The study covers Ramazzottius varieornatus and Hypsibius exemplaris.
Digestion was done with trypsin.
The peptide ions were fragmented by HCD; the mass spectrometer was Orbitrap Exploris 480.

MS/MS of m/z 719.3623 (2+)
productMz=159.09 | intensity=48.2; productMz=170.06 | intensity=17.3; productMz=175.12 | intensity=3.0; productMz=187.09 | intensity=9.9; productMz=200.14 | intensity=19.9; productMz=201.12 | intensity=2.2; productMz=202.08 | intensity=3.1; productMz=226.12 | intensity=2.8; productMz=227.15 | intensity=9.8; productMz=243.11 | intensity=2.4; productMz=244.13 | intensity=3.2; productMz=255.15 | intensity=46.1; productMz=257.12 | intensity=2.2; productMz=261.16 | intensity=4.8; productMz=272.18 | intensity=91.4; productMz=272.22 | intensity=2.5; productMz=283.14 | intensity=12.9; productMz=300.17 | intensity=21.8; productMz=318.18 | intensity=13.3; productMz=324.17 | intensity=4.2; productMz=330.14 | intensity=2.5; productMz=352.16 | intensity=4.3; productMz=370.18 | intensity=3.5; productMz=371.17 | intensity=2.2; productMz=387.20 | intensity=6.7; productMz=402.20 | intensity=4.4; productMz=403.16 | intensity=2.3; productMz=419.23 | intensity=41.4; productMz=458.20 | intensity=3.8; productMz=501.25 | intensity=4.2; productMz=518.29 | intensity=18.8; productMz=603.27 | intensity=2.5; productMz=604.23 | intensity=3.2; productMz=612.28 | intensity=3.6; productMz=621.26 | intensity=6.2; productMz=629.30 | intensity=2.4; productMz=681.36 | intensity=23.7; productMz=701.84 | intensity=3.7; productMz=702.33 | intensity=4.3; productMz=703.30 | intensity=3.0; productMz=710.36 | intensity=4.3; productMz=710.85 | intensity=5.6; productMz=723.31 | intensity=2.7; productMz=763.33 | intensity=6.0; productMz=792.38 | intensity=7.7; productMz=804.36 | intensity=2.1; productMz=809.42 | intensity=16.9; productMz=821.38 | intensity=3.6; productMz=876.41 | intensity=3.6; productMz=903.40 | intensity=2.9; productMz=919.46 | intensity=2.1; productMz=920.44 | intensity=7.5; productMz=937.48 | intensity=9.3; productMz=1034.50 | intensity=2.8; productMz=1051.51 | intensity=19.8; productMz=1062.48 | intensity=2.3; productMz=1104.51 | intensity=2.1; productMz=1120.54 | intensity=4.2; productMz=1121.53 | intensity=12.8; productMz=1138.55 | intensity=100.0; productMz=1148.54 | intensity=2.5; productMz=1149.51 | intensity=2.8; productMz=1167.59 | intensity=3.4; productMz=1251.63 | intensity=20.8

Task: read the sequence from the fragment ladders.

The precursor sits at m/z 719.3623 with charge 2+, so the neutral mass is 1436.710 Da.

y ions read from the C-terminal end; the starting point is water plus a proton (19.018):
y2 261.16: +242.14 = maybe E + L/I, or K + N; order not shown
y3 318.18: +57.02 = G
y4 419.23: +101.05 = T
y5 518.29: +99.06 = V
y6 681.36: +163.07 = Y
y7 809.42: +128.06 = Q
y8 937.48: +128.06 = Q
y9 1051.51: +114.03 = N
y10 1138.55: +87.04 = S
y11 1251.63: +113.08 = L/I
Remaining mass between the last y ion and MH+: 186.09 = W

b ions, from the N-terminus, starting at a proton (1.007):
b2 300.17: +299.16 = maybe L/I + W; order not shown
b3 387.20: +87.03 = S
b4 501.25: +114.05 = N
b5 629.30: +128.05 = Q
b(n) 1120.54: +491.24 = a gap, not read here
From the final b ion to the full peptide (MH+, water subtracted): 299.17 = maybe L/I + W; order not shown

The steps fix WLSNQQYVTG{242.14}, where a mass stands for residues that they leave open. L is written for L/I.

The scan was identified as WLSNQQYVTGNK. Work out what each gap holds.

242.14: NK, 242.138 by calculation
Total: 1436.705 Da calculated, 1436.710 Da from the precursor.

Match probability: 99%
What each peak is:
immonium W	159.09
internal LS	201.12
internal SN	202.08
internal NQ	243.11
y2-NH3	244.13
y2	261.16
a2	272.18
b2	300.17
y3	318.18
internal SNQ	330.14
internal NQQ	371.17
b3	387.20
y4-NH3	402.20
y4	419.23
internal SNQQ	458.20
b4	501.25
y5	518.29
b5-NH3	612.28
b5	629.30
y6	681.36
precursor-H2O²⁺	710.36
precursor-NH3²⁺	710.85
y7-NH3	792.38
y7	809.42
b7-NH3	903.40
y8-H2O	919.46
y8	937.48
y9-NH3	1034.50
y9	1051.51
b9	1120.54
y10-NH3	1121.53
y10	1138.55
y11	1251.63